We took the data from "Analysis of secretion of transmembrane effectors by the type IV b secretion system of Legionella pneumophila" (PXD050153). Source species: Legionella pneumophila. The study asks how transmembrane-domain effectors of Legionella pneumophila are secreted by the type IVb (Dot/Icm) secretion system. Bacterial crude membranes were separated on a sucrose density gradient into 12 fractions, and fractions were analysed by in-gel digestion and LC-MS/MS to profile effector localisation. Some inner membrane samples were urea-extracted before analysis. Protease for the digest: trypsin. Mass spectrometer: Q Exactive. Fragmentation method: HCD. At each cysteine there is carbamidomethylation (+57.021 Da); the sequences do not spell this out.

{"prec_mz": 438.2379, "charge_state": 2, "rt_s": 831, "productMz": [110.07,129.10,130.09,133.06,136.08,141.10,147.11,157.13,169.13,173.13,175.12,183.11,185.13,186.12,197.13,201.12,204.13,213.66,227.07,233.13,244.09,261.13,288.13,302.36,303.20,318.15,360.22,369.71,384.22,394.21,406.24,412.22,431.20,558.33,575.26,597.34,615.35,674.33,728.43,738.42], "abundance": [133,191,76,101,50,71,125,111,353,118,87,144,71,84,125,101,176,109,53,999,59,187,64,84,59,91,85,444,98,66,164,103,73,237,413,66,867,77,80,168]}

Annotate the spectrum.
y1-H2O+ 129.10, y1-NH3+ 130.09, y1+ 147.11, y2-H2O+ 186.12, b2-CH4SO+ 197.13, y2+ 204.13, a2+ 233.13, b2+ 261.13, y3+ 303.20, b3+ 318.15, y4+ 360.22, parent-CH4SO++ 406.24, internal PTGVG 412.22, y6+ 558.33, y7-H2O+ 597.34, y7+ 615.35, y8+ 728.43

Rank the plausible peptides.
M[Oxidation]IGPTGVGK - very strong, 99%

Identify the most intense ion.
It is a2+ at m/z 233.13: the first 2 residues (MI), charge 1+, minus CO.

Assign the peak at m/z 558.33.
The ion observed at m/z 558.33 is y6+. It represents the last 6 residues (PTGVGK), charge 1+.

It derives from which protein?
ATP-dependent protease ATPase subunit HslU (hslU, Q5ZXU0), residues 55 to 63.